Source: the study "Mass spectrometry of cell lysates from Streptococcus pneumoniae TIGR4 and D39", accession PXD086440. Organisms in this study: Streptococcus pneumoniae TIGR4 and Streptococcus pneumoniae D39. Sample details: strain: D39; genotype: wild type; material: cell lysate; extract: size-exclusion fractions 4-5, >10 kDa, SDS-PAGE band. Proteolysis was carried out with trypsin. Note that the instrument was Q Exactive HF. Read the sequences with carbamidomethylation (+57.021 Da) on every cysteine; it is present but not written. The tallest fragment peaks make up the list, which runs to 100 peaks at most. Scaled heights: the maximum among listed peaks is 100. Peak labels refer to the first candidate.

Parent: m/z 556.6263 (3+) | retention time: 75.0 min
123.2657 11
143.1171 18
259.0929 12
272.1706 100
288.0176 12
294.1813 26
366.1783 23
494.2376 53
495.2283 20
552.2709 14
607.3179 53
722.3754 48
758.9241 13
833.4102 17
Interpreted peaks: 294.1813 -> y2; 552.2709 -> y4; 722.3754 -> y6; 366.1783 -> b3; 494.2376 -> b4; 607.3179 -> b5; 833.4102 -> b7; 259.0929 -> internal EE
Assignment: DLHQIPEIGLEEFK
ID confidence: firm
Formula: C76H118N18O24; Calculated monoisotopic mass: 1666.8566 Da; Precursor error: +0.3 ppm; Matched intensity: 58%; Cleavages seen: 7 of 13